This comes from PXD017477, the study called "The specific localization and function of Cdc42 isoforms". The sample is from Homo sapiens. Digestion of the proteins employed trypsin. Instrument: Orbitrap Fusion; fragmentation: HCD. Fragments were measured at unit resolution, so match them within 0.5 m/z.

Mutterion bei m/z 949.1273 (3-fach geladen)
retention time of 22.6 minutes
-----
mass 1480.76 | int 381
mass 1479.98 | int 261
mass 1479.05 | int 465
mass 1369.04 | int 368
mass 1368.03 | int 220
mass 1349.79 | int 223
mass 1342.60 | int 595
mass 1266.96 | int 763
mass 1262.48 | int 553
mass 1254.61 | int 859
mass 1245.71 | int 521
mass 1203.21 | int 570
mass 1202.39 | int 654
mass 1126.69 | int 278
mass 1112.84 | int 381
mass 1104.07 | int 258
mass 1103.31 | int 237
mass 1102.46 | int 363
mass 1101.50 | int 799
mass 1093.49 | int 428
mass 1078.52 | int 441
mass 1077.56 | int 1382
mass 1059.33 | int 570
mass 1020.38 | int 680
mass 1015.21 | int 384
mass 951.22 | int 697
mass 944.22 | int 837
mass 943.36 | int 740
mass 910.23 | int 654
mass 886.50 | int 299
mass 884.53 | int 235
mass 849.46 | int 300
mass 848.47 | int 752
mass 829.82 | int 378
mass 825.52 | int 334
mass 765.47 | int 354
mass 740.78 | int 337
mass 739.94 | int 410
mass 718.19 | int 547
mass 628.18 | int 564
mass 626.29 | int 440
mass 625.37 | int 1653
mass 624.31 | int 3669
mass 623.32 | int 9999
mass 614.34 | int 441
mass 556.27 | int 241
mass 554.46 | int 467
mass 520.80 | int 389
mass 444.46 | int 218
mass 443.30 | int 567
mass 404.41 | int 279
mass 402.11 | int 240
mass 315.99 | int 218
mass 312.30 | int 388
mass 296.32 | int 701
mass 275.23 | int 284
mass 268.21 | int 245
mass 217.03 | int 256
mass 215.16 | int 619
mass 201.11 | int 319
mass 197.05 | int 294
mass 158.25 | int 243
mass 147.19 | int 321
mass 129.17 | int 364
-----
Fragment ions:
147.19 → y1
275.23 → y2
404.41 → y3
848.47 → y7
1077.56 → y10
739.94 → y14^2
1101.50 → y21^2
215.16 → b2
443.30 → b4
1126.69 → b10
1254.61 → b12
129.17 → y1-H2O
197.05 → b2-H2O
444.46 → b4+i
849.46 → y7+i
1078.52 → y10+i
Matches:
- LTVENSPKQEAGISEGQGTAGEEEEKK [99%]
Modified residues: none
Chemical formula: C117H193N33O49
Theoretical neutral mass: 2844.3625 Da
Precursor mass error: -0.8 ppm
Cleavages seen: 11 of 26
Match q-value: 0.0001
Order taken from the database: L1-T2, V3-E4, N5-S6, P7-E10, A11-G12, S14-Q17, G18-A20, G21-E24